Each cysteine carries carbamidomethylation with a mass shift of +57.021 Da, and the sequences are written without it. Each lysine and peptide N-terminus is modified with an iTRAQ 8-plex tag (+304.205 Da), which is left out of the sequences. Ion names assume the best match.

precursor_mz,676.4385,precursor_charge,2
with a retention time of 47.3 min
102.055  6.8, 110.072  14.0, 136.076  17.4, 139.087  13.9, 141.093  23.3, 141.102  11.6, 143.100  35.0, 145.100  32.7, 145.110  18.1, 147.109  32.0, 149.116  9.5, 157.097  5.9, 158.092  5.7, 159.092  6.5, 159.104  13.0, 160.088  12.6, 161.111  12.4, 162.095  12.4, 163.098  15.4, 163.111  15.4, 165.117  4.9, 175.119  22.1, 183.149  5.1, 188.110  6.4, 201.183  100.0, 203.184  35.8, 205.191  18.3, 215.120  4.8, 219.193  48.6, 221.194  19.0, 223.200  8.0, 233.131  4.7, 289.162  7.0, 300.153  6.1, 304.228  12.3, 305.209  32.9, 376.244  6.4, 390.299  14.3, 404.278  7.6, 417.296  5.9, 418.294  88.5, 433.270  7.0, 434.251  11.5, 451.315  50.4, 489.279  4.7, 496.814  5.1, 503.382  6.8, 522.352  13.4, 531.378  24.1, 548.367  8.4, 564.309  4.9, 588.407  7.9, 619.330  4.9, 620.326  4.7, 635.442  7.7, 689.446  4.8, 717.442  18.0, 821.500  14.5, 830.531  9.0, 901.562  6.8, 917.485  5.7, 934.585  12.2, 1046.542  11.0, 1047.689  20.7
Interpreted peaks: imm. E (102.055), int IGE (300.153), whole tag (305.209), a1 (390.299), b1 (418.294), y1 (451.315), a2 (503.382), y2 (522.352), b2 (531.378), b3 (588.407), y3 (635.442), a4 (689.446), b4 (717.442), y5 (821.500), b5 (830.531), b6 (901.562), y6 (934.585)
Best candidate: LIGELAK
Confidence: confident
PTMs: only the fixed ones; Molecular formula: C48[13C]14H110N14[15N]2O16; Explained intensity: 31%; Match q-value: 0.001; From protein: Protein S100-A13 (S100A13, Q99584); Taxon: Homo sapiens; Order not shown by the fragments: none

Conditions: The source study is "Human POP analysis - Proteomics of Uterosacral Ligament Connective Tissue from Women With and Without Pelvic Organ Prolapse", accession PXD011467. Biological source: Homo sapiens. The sample: material: uterosacral ligament connective tissue. Proteins were digested with trypsin. The instrument was Q Exactive.